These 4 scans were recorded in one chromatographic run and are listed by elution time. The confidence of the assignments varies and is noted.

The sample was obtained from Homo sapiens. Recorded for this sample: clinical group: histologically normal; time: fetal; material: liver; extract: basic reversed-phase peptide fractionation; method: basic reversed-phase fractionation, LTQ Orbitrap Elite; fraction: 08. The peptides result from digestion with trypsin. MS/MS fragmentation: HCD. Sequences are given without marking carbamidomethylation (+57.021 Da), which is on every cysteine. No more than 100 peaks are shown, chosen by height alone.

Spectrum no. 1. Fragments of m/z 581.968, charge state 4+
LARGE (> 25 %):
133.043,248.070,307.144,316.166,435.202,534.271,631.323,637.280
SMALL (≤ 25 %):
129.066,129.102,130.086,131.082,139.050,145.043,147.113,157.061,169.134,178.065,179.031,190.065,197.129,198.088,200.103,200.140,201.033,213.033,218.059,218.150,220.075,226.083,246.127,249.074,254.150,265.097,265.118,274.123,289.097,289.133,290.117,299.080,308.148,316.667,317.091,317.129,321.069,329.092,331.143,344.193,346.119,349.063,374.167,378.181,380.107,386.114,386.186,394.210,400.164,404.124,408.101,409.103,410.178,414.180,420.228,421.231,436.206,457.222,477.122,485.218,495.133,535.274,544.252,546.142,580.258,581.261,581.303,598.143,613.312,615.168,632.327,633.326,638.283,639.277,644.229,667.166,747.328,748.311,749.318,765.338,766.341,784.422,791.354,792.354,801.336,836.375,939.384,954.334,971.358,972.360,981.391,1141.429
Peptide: (ac)-CTSCKKCCCSCCPVGCAK
Probability correct: 0.99
Marked peaks: 129.102 y1-H2O, 130.086 y1-NH3, 133.043 immonium C(cam), 147.113 y1, 200.140 y2-H2O, 218.150 y2, 254.150 int PVG, 289.097 int GCA, 316.166 y6 2+, 316.667 y6 2+ isotope, 317.129 int VGC, 378.181 y3, 408.101 int CCS, 409.103 int CCS isotope, 414.180 int CPVG, 435.202 y4, 436.206 y4 isotope, 485.218 int PVGCA, 534.271 y5, 535.274 y5 isotope, 631.323 y6, 632.327 y6 isotope, 633.326 y6 2nd isotope, 644.229 b9 2+, 791.354 y7, 792.354 y7 isotope

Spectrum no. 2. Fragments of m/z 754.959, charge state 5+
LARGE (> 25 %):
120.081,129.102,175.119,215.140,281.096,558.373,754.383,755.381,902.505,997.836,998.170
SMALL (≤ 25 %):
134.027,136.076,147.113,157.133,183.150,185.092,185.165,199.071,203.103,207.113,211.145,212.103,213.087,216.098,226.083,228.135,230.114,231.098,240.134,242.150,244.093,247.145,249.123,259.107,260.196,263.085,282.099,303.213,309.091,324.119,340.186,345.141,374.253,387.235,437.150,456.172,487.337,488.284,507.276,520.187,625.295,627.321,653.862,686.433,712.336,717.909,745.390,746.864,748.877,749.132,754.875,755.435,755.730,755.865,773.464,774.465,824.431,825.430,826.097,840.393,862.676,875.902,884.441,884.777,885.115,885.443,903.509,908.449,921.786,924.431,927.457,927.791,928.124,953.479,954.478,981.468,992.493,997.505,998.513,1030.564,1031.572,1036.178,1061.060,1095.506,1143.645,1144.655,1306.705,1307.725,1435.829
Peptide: CFQ(deam)TENPLECQDKGEEELQKYIQESQALAKR
Probability correct: 0.98
Marked peaks: 120.081 immonium F, 136.076 immonium Y, 175.119 y1, 303.213 y2, 340.186 int PLE, 345.141 int TEN, 374.253 y3, 387.235 y7 2+, 437.150 b3, 487.337 y4, 507.276 y9-NH3 2+, 520.187 b4-H2O, 558.373 y5, 653.862 y11 2+, 686.433 y6, 717.909 y12 2+, 773.464 y7, 774.465 y7 isotope, 884.441 y22 3+, 884.777 y22 3+ isotope, 885.115 y22 3+ 2nd isotope, 885.443 y22 3+ 3rd isotope, 902.505 y8, 903.509 y8 isotope, 927.457 y23 3+, 927.791 y23 3+ isotope, 928.124 y23 3+ 2nd isotope, 997.505 y25 3+, 997.836 y25 3+ isotope, 998.170 y25 3+ 2nd isotope, 998.513 y25 3+ 3rd isotope, 1030.564 y9, 1031.572 y9 isotope, 1143.645 y10, 1144.655 y10 isotope, 1306.705 y11

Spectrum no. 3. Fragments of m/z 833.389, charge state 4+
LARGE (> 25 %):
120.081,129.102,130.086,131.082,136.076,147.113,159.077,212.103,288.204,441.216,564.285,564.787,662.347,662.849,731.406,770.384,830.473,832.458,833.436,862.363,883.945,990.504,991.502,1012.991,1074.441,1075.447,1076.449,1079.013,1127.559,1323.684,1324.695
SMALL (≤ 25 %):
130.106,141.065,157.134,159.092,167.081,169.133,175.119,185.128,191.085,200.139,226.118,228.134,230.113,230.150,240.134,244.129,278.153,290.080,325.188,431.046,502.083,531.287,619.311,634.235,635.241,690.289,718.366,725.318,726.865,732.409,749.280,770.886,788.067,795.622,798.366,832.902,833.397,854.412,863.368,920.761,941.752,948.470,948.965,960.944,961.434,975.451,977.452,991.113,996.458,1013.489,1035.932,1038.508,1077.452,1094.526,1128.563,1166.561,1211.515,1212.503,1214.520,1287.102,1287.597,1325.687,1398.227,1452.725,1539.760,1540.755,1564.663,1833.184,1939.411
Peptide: ASALNNWCEKMEENLSEPVHCVSLNEIR selected as M+1
Probability correct: 0.80
Next best: other, 0.20
Marked peaks: 131.082 a2, 141.065 b2-H2O, 157.134 int AL-CO, 159.077 b2, 159.092 immonium W, 175.119 y1, 185.128 int AL, 200.139 int LN-CO, 212.103 b3-H2O, 228.134 int LN, 230.113 b3, 288.204 y2, 290.080 int CE, 325.188 b4-H2O, 531.287 y4, 564.285 y9 2+, 564.787 y9 2+ isotope, 662.347 y11 2+, 662.849 y11 2+ isotope, 726.865 y12 2+, 731.406 y6, 732.409 y6 isotope, 770.384 y13 2+, 770.886 y13 2+ isotope, 830.473 y7, 883.945 y15 2+, 948.470 y16 2+, 948.965 y16 2+ isotope, 990.504 y8, 991.502 y8 isotope, 996.458 y24 3+, 1012.991 y17 2+, 1013.489 y17 2+ isotope, 1127.559 y9, 1128.563 y9 isotope, 1287.102 y21 2+, 1287.597 y21 2+ isotope, 1323.684 y11, 1324.695 y11 isotope, 1325.687 y11 2nd isotope, 1452.725 y12, 1539.760 y13, 1540.755 y13 isotope

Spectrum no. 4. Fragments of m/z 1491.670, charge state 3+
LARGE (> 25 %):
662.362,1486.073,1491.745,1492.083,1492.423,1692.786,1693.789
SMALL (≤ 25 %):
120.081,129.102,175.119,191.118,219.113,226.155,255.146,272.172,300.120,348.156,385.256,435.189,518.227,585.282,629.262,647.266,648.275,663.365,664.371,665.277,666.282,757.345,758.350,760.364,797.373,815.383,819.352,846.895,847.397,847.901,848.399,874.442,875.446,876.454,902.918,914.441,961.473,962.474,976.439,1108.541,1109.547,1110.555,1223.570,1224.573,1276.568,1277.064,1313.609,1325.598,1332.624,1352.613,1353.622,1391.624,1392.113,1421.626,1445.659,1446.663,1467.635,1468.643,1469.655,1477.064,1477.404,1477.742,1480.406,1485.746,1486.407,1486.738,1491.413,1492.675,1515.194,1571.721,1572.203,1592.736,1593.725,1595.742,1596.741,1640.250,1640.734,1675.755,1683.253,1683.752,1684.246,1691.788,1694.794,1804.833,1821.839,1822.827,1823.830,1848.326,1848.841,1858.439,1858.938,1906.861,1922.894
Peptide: FAESTEISELSHNFVMVNLEDEEEPKDEDFSPDGGYIPR selected as M+1
Probability correct: 0.50
Next best: FAESTEISELSHNFVMVN(deam)LEDEEEPKDEDFSPDGGYIPR, 0.25; FAESTEISELSHN(deam)FVMVNLEDEEEPKDEDFSPDGGYIPR, 0.10
Marked peaks (first sequence): 120.081 immonium F, 175.119 y1, 191.118 a2, 219.113 b2, 226.155 int PK, 255.146 y2-NH3, 272.172 y2, 300.120 int SPD, 348.156 b3, 385.256 y3, 435.189 b4, 518.227 b5-H2O, 647.266 b6-H2O, 648.275 b6-H2O isotope, 662.362 y6, 663.365 y6 isotope, 664.371 y6 2nd isotope, 665.277 b6, 666.282 b6 isotope, 846.895 y15 2+, 847.397 y15 2+ isotope, 847.901 y15 2+ 2nd isotope, 848.399 y15 2+ 3rd isotope, 874.442 y8, 875.446 y8 isotope, 876.454 y8 2nd isotope, 902.918 b16-H2O 2+, 961.473 y9, 962.474 y9 isotope, 976.439 b9-H2O, 1108.541 y10, 1109.547 y10 isotope, 1110.555 y10 2nd isotope, 1223.570 y11, 1224.573 y11 isotope, 1313.609 b12-H2O, 1325.598 y23 2+, 1352.613 y12, 1353.622 y12 isotope, 1445.659 b13, 1446.663 b13 isotope, 1467.635 y13, 1468.643 y13 isotope, 1469.655 y13 2nd isotope, 1592.736 b14, 1595.742 y14, 1596.741 y14 isotope, 1675.755 y15-NH3, 1683.253 y29 2+, 1683.752 y29 2+ isotope, 1684.246 y29 2+ 2nd isotope, 1691.788 b15, 1692.786 y15, 1693.789 y15 isotope, 1694.794 y15 2nd isotope, 1804.833 b16-H2O, 1821.839 y16, 1822.827 b16, 1823.830 b16 isotope, 1848.326 b32 2+, 1848.841 b32 2+ isotope